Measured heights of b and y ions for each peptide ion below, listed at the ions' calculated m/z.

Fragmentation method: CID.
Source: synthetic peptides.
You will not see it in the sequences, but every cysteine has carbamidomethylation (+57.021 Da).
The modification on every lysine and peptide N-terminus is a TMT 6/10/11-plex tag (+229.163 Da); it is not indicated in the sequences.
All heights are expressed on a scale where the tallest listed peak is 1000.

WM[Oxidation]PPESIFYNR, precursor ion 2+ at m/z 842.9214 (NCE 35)
-----
416.25=330 [b_1+]
452.23=20 [y_3+]
561.78=40 [y_9++]
563.28=300 [b_2+]
599.29=60 [y_4+]
635.30=20 [y_10++]
712.38=30 [y_5+]
799.41=260 [y_6+]
886.43=100 [b_5+]
928.45=10 [y_7+]
973.47=40 [b_6+]
1025.51=80 [y_8+]
1086.55=100 [b_7+]
1122.56=1000 [y_9+]
1233.62=70 [b_8+]
1269.59=180 [y_10+]
1396.68=20 [b_9+]
1510.72=30 [b_10+]
-----

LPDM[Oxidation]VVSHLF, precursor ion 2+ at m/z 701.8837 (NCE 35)
-----
279.17=20 [y_2+]
343.25=90 [b_1+]
416.23=60 [y_3+]
424.72=10 [y_7++]
503.26=100 [y_4+]
530.76=150 [y_9++]
555.33=170 [b_3+]
562.80=830 [b_8++]
602.33=40 [y_5+]
619.34=1000 [b_9++]
801.44=90 [b_5+]
848.43=60 [y_7+]
900.51=300 [b_6+]
987.54=220 [b_7+]
1060.51=100 [y_9+]
1124.60=40 [b_8+]
-----

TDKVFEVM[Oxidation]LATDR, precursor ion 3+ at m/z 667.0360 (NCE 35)
-----
446.24=400 [b_2+]
525.32=400 [b_5++]
589.84=600 [b_6++]
639.38=800 [b_7++]
712.90=200 [b_8++]
769.44=200 [b_9++]
777.43=600 [y_11++]
912.99=1000 [b_12++]
-----

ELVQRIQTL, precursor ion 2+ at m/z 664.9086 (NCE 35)
-----
233.15=50 [y_2+]
359.21=760 [b_1+]
361.21=40 [y_3+]
429.26=860 [y_7++]
472.30=690 [b_2+]
484.81=110 [b_6++]
485.81=180 [y_8++]
548.84=570 [b_7++]
571.37=1000 [b_3+]
599.36=750 [b_8++]
630.39=180 [y_5+]
699.42=470 [b_4+]
758.45=390 [y_6+]
855.52=130 [b_5+]
857.52=580 [y_7+]
968.61=120 [b_6+]
970.60=860 [y_8+]
1096.67=100 [b_7+]
-----

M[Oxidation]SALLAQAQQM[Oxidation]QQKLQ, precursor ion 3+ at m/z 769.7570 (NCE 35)
-----
260.16=80 [y_2+]
437.27=40 [y_5++]
574.82=160 [y_7++]
617.42=280 [y_3+]
638.85=160 [y_8++]
648.36=160 [b_4+]
674.37=240 [y_9++]
738.40=160 [y_10++]
745.48=200 [y_4+]
761.44=240 [b_5+]
832.48=240 [b_6+]
873.54=160 [y_5+]
960.54=280 [b_7+]
1020.57=160 [y_6+]
1024.56=1000 [b_14++]
1031.58=200 [b_8+]
1081.10=560 [b_15++]
1148.63=80 [y_7+]
1159.63=120 [b_9+]
1276.69=40 [y_8+]
1287.69=80 [b_10+]
-----

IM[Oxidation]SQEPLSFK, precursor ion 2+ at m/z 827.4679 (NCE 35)
-----
343.25=483 [b_1+]
376.28=583 [y_1+]
410.76=33 [y_5++]
490.29=150 [b_2+]
523.34=500 [y_2+]
577.32=100 [b_3+]
610.38=783 [y_3+]
656.34=17 [y_9++]
705.38=333 [b_4+]
723.46=117 [y_4+]
820.51=1000 [y_5+]
834.42=367 [b_5+]
931.48=217 [b_6+]
949.56=483 [y_6+]
1044.56=283 [b_7+]
1077.61=250 [y_7+]
1131.59=150 [b_8+]
1164.65=600 [y_8+]
1278.66=150 [b_9+]
1311.68=383 [y_9+]
-----

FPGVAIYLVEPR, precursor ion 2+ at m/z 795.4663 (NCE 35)
-----
272.17=170 [y_2+]
377.24=300 [b_1+]
401.21=10 [y_3+]
500.28=10 [y_4+]
531.31=20 [b_3+]
607.35=10 [y_11++]
613.37=30 [y_5+]
630.38=60 [b_4+]
701.42=80 [b_5+]
776.43=80 [y_6+]
814.50=100 [b_6+]
889.51=40 [y_7+]
960.55=100 [y_8+]
977.57=70 [b_7+]
1059.62=20 [y_9+]
1090.65=70 [b_8+]
1116.64=40 [y_10+]
1189.72=70 [b_9+]
1213.69=1000 [y_11+]
1318.76=320 [b_10+]
1415.81=10 [b_11+]
-----

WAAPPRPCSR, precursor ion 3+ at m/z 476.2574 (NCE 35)
-----
175.12=90 [y_1+]
260.12=40 [y_4++]
262.15=20 [y_2+]
338.17=10 [y_5++]
386.70=60 [y_6++]
416.25=160 [b_1+]
422.18=50 [y_3+]
435.22=210 [y_7++]
454.77=350 [b_6++]
487.29=380 [b_2+]
503.30=20 [b_7++]
506.26=310 [y_9++]
519.23=620 [y_4+]
558.32=1000 [b_3+]
583.31=80 [b_8++]
626.83=200 [b_9++]
655.38=20 [b_4+]
752.43=10 [b_5+]
772.39=10 [y_6+]
869.44=20 [y_7+]
-----

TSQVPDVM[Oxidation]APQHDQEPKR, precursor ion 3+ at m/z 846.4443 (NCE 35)
-----
443.77=500 [y_5++]
546.31=333 [b_3+]
569.81=167 [y_7++]
629.43=333 [y_3+]
645.38=833 [b_4+]
682.37=667 [y_9++]
717.89=167 [y_10++]
758.47=167 [y_4+]
768.89=167 [b_12++]
791.40=167 [y_11++]
826.40=500 [b_13++]
857.46=833 [b_6+]
886.53=333 [y_5+]
946.98=1000 [y_14++]
954.95=333 [b_15++]
956.53=167 [b_7+]
996.51=167 [y_15++]
1001.56=167 [y_6+]
1103.56=167 [b_8+]
1104.06=167 [y_17++]
1174.60=167 [b_9+]
1182.11=167 [b_17++]
-----

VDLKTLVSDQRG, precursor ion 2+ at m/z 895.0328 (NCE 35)
-----
329.24=40 [b_1+]
360.20=830 [y_3+]
444.27=230 [b_2+]
475.23=20 [y_4+]
557.35=30 [b_3+]
562.26=80 [y_5+]
564.87=40 [b_6++]
614.41=60 [b_7++]
616.86=20 [y_9++]
657.92=20 [b_8++]
661.33=40 [y_6+]
673.40=780 [y_10++]
715.44=180 [b_9++]
730.92=70 [y_11++]
774.41=60 [y_7+]
779.47=30 [b_10++]
857.52=250 [b_11++]
875.46=80 [y_8+]
914.61=90 [b_4+]
1015.66=50 [b_5+]
1128.74=80 [b_6+]
1227.81=150 [b_7+]
1232.72=40 [y_9+]
1314.84=30 [b_8+]
1345.80=150 [y_10+]
1429.87=1000 [b_9+]
1460.83=60 [y_11+]
1557.93=10 [b_10+]
-----

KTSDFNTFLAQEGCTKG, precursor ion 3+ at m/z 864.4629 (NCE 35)
-----
388.26=10 [b_3++]
433.30=70 [y_2+]
445.77=200 [b_4++]
504.75=20 [y_7++]
519.31=20 [b_5++]
534.34=110 [y_3+]
540.27=30 [y_8++]
576.33=110 [b_6++]
587.43=40 [b_1+]
596.81=20 [y_9++]
626.85=340 [b_7++]
670.35=30 [y_10++]
688.48=40 [b_2+]
694.38=150 [y_4+]
700.38=660 [b_8++]
720.87=30 [y_11++]
751.40=660 [y_5+]
756.93=1000 [b_9++]
775.51=30 [b_3+]
777.89=50 [y_12++]
792.45=900 [b_10++]
851.43=10 [y_13++]
880.44=370 [y_6+]
890.53=80 [b_4+]
921.00=720 [b_12++]
949.51=180 [b_13++]
1008.50=330 [y_7+]
1029.52=110 [b_14++]
1037.60=30 [b_5+]
1079.54=510 [y_8+]
1080.05=70 [b_15++]
1151.65=50 [b_6+]
1192.62=140 [y_9+]
1252.69=50 [b_7+]
1339.69=40 [y_10+]
1399.76=50 [b_8+]
1440.74=10 [y_11+]
1512.85=60 [b_9+]
1583.88=60 [b_10+]
1701.85=30 [y_13+]
-----